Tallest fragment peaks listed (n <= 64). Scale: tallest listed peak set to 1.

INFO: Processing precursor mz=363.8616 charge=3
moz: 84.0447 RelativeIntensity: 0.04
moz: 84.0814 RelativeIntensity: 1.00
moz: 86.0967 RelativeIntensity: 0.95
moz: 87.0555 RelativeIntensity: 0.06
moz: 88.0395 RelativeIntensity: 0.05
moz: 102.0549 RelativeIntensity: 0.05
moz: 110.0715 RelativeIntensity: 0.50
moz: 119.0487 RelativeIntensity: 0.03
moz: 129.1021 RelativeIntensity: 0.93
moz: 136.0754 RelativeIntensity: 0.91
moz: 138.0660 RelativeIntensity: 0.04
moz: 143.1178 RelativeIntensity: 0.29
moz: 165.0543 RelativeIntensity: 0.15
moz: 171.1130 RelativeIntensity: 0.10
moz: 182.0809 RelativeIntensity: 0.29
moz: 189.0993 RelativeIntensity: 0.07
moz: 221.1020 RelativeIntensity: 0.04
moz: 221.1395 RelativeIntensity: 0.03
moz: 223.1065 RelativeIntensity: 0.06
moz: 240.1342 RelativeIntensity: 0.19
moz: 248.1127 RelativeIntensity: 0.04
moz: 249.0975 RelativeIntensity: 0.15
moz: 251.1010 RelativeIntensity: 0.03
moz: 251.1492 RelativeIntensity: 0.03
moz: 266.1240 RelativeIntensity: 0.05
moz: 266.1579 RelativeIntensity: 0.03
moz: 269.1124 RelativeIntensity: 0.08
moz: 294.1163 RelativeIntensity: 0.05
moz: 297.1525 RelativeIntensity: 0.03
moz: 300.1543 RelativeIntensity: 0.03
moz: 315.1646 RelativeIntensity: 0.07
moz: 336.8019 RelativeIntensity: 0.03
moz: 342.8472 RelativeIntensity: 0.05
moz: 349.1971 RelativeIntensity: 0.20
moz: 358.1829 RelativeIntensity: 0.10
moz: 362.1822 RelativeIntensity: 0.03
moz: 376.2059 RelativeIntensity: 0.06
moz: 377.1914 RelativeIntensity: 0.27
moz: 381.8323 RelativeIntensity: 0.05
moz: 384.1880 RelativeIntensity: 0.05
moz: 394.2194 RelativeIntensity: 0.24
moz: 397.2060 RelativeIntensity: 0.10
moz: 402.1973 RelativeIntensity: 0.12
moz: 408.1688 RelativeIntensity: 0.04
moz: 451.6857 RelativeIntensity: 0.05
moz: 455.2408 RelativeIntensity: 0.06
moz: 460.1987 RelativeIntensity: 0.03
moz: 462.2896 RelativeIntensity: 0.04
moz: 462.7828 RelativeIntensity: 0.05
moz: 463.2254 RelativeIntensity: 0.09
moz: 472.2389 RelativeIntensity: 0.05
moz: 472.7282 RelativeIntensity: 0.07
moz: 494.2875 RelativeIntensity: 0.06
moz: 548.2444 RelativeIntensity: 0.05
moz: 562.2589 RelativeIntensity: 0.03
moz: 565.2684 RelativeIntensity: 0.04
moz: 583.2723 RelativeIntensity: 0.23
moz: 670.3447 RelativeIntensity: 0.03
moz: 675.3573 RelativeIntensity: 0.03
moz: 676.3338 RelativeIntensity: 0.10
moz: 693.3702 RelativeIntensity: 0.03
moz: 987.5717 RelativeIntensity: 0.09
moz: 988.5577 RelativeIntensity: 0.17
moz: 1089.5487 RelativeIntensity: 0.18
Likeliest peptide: KQHIGEKSY (very high, 99%)
Modified residues: none | Molecular formula: C48H76N14O15 | Share of listed intensity explained: 66% | Bond coverage: 5 of 8 | Organism: Homo sapiens | Precursor neutral mass: 1088.563 Da
Annotation:
- 84.04: imm(E-H2O)
- 84.08: imm(K-NH3)
- 86.10: imm(L/I)
- 102.05: imm(E)
- 110.07: imm(H)
- 136.08: imm(Y)
- 143.12: int(IG-CO)
- 171.11: int(IG)
- 182.08: y1+
- 189.10: b3-NH3++
- 240.13: b2-NH3+
- 251.10: y2-H2O+
- 251.15: int(HI)
- 266.12: int(QH)
- 269.11: y2+
- 300.15: int(IGE)
- 315.16: int(GEK)
- 358.18: prec-NH3+++
- 376.21: b3-H2O+
- 377.19: b3-NH3+
- 394.22: b3+
- 397.21: y3+
- 402.20: int(GEKS)
- 472.24: y8-H2O++
- 472.73: y8-NH3++
- 583.27: y5+
- 675.36: b6-H2O+
- 676.33: b6-NH3+
- 693.37: b6+

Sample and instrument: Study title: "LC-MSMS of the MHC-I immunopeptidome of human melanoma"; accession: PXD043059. organism=Homo sapiens. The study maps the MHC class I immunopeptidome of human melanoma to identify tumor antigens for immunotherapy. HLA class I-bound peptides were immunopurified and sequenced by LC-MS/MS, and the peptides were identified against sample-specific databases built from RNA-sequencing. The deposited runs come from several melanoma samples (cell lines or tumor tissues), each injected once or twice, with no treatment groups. Experimental condition: extract: MHC class I immunoprecipitated peptides. No digest: the peptides were measured without adding a protease. The instrument used was orbitrap.